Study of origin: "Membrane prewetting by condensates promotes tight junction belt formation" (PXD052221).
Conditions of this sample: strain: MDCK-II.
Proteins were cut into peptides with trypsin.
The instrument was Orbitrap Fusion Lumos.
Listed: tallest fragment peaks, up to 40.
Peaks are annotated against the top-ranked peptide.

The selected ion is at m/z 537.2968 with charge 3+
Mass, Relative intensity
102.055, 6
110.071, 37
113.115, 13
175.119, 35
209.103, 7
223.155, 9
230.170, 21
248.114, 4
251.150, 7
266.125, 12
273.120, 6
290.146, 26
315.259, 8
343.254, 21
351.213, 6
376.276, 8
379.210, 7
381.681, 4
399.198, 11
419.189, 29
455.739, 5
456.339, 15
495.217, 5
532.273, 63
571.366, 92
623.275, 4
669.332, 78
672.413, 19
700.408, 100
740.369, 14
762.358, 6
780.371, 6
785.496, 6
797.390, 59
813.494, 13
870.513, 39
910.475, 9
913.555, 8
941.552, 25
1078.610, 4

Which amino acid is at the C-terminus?
R = arginine.

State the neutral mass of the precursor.
1608.869 Da. Working: subtract the proton mass 1.00728 from the m/z, then multiply by 3.

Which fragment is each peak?
y1 +R 175.12
y2 +D 290.15
y3 +E 419.19
y4 +I 532.27
y5 +H 669.33
y6 +A 740.37
y7 +G 797.39
y7++ 399.20
y8 +I 910.48
y8++ 455.74
b1 +[TMT6plex]-I 343.25
b2 +L 456.34
b3 +D 571.37
b4 +E 700.41
b5 +I 813.49
b6 +G 870.51
b7 +A 941.55
b8 +H 1078.61
y2-NH3 273.12
y7-NH3 780.37
a1 315.26
a4 672.41
a5 785.50
a7 913.56
AH internal 209.10
HI-CO internal 223.16
HI internal 251.15
GAH internal 266.13
IGAH internal 379.21
HIED internal 495.22
imm(E) 102.06
imm(H) 110.07
whole tag 230.17

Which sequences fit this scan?
[TMT6plex]-ILDEIGAHIEDR
Estimated probability: 99%

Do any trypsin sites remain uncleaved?
Missed cleavages: none.